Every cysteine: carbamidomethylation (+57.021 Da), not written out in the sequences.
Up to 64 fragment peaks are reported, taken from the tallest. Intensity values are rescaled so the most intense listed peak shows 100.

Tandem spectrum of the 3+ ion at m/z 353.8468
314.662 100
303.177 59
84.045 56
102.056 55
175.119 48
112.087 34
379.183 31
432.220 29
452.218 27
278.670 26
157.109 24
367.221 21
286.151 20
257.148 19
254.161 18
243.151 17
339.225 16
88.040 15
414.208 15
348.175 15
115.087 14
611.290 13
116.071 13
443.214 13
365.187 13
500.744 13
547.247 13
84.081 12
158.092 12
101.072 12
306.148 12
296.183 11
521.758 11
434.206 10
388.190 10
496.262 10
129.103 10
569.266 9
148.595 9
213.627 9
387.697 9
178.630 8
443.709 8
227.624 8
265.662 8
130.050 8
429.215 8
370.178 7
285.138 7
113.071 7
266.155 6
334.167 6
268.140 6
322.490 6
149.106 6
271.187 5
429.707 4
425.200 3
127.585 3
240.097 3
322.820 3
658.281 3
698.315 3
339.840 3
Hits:
  RRAEDEQR (0.99)
Theoretical neutral mass: 1058.5217 Da
Precursor mass error: -3.0 ppm
Intensity explained: 69%
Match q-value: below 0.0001
Neutral mass: 1058.519 Da
Residues whose order the peaks leave open: A3-E4
Fragment matches: E-H2O immonium at 84.045; D immonium at 88.040; Q immonium at 101.072; E immonium at 102.056; R-NH3 immonium at 112.087; b2-NH3(2+) at 148.595; b2(2+) at 157.109; y1-NH3 at 158.092; y1 at 175.119; b4(2+) at 257.148; y2-NH3 at 286.151; b2-NH3 at 296.183; y2 at 303.177; b5-NH3(2+) at 306.148; b5(2+) at 314.662; p-NH3(3+) at 348.175; b3-NH3 at 367.221; b6-H2O(2+) at 370.178; b6(2+) at 379.183; y3-H2O at 414.208; y3 at 432.220; b7-H2O(2+) at 434.206; b7(2+) at 443.214; y7-NH3(2+) at 443.709; y7(2+) at 452.218; b4-NH3 at 496.262; y4 at 547.247; b5-NH3 at 611.290; y5-H2O at 658.281

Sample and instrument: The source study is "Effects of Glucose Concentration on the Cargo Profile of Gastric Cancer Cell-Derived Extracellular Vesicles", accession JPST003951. Derived from Mus musculus. Conditions of this sample: strain: GAN-KP gastric cancer cells; material: extracellular vesicles from conditioned medium. Digestion was done with trypsin. What were the spectra measured on? Q Exactive.